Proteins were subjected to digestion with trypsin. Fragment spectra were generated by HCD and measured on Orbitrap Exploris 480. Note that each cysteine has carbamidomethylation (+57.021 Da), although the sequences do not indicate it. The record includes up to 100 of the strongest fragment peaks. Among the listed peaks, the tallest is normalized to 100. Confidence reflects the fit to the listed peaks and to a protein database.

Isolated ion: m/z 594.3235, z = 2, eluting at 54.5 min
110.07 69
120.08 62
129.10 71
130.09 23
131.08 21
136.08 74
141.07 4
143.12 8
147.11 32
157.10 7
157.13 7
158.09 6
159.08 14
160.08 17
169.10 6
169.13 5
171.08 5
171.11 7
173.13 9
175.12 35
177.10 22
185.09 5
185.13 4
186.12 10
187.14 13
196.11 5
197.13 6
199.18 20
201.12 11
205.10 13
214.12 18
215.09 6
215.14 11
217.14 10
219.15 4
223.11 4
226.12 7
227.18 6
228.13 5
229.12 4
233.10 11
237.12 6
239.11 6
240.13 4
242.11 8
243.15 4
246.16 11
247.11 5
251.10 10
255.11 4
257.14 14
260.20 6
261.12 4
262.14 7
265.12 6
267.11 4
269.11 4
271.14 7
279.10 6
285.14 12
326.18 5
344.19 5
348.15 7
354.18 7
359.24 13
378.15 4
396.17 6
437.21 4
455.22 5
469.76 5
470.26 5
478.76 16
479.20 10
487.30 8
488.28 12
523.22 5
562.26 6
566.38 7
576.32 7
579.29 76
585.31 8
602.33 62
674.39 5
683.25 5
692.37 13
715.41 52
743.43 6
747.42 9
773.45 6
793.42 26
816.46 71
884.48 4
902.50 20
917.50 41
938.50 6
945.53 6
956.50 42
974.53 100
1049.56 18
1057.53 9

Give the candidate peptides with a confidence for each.
GGVGTTLNELAR
ID confidence: very high, 99%
Alternatives: none close

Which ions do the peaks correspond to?
158.09: y1-NH3 | 175.12: y1 | 186.12: a3 | 196.11: b3-H2O | 214.12: b3 | 243.15: a4 | 246.16: y2 | 271.14: b4 | 354.18: b5-H2O | 359.24: y3 | 455.22: b6-H2O | 470.26: internal LNEL | 478.76: y9-H2O++ | 488.28: y4 | 602.33: y5 | 715.41: y6 | 816.46: y7 | 917.50: y8 | 974.53: y9

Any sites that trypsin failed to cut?
Zero missed sites.

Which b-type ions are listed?
b3 and b4.

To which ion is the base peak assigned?
m/z 974.53: y9, the last 9 residues (GTTLNELAR), charge 1+.

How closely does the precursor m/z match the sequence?
m/z (calc) = 594.3226; error = +1.6 ppm.